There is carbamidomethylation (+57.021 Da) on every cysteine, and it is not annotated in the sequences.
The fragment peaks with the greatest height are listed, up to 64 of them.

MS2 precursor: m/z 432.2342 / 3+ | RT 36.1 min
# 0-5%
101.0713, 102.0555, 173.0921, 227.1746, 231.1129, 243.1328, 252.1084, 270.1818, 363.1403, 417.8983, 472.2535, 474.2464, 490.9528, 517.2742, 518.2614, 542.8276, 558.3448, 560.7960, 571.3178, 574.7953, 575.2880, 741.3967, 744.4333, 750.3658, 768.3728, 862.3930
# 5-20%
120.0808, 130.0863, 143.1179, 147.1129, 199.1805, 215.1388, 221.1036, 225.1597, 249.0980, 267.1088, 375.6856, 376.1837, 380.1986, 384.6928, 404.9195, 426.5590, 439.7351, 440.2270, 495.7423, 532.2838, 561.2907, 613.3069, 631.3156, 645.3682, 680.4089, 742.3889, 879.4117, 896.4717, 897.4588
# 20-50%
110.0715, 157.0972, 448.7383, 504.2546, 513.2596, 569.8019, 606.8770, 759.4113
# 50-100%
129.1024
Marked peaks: Imm-E (102.0555); Imm-H (110.0715); a1 (129.1024); y1-NH3 (130.0863); y1 (147.1129); b1 (157.0972); int IE-CO (215.1388); int IE (243.1328); int EH-H2O (249.0980); int HN (252.1084); int EH (267.1088); b2 (270.1818); y3 (376.1837); parent-NH3^3+ (426.5590); y7-H2O^2+ (439.7351); y7-NH3^2+ (440.2270); y7^2+ (448.7383); y8-H2O^2+ (504.2546); y8^2+ (513.2596); y4 (532.2838); y9-H2O^2+ (560.7960); y9-NH3^2+ (561.2907); y9^2+ (569.8019); b9^2+ (574.7953); y5 (645.3682); y6-H2O (741.3967); y6-NH3 (742.3889); y6 (759.4113); y7 (896.4717)
Candidates, best first: {"(carb)-IIEHNIRNDK": "secure"}
Calculated mass: 1293.6789 Da | Explained intensity: 71% | Backbone bonds with an ion: 8 of 9 | Source protein: Protein polybromo-1 (PBRM1, Q86U86) | Protein positions: 570-579 | Organism: Homo sapiens | Precursor neutral mass: 1293.681 Da | Residues the ladder does not order: N8-D9

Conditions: Origin (species): Homo sapiens. Experimental condition: strain: U2OS; treatment: untreated; time: 0 h; extract: His10-SUMO-2 conjugate purification (denaturing). The peptides come from proteins digested with trypsin. These are HCD spectra.